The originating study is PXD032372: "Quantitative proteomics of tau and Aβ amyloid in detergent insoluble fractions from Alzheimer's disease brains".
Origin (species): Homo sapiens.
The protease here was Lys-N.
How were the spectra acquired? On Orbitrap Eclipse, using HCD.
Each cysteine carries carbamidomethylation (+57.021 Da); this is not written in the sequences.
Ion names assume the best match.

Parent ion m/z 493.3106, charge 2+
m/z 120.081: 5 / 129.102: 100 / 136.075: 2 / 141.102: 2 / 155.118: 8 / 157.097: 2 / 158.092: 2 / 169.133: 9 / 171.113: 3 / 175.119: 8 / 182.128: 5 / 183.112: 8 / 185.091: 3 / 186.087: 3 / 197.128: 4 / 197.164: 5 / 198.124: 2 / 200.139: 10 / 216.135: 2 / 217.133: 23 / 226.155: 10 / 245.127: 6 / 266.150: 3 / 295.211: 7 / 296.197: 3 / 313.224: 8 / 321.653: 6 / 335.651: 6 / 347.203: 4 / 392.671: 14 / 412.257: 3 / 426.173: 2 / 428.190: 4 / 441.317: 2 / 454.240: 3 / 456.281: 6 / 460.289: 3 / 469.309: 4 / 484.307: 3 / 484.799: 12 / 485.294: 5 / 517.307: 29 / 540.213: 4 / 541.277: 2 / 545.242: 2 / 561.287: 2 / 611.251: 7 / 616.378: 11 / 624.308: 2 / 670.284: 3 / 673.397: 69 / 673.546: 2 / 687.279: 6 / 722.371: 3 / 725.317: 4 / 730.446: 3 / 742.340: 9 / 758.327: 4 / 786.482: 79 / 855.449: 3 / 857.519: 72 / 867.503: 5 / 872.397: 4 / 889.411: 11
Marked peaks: 129.102 GV-CO internal | 157.097 GV internal | 158.092 y1-NH3 | 171.113 LG internal | 175.119 y1 | 182.128 b2-H2O | 183.112 b2-NH3 | 200.139 b2 | 226.155 b5-H2O²⁺ | 295.211 b3-H2O | 296.197 b3-NH3 | 313.224 b3 | 347.203 y3 | 441.317 a5 | 460.289 y4 | 469.309 b5 | 484.307 precursor-H2O²⁺ | 484.799 precursor-NH3²⁺ | 517.307 y5 | 616.378 y6 | 673.397 y7 | 786.482 y8 | 857.519 y9
First choice: KALGVGLATR (99%)
Molecular formula: C43H80N14O12
Monoisotopic mass: 984.6080 Da
Intensity explained: 69%
Cleavages seen: 8 of 9
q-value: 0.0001
Protein: Myelin P2 protein (PMP2, P02689)
Species: Homo sapiens
Neutral mass: 984.607 Da
Residues whose order the peaks leave open: A8-T9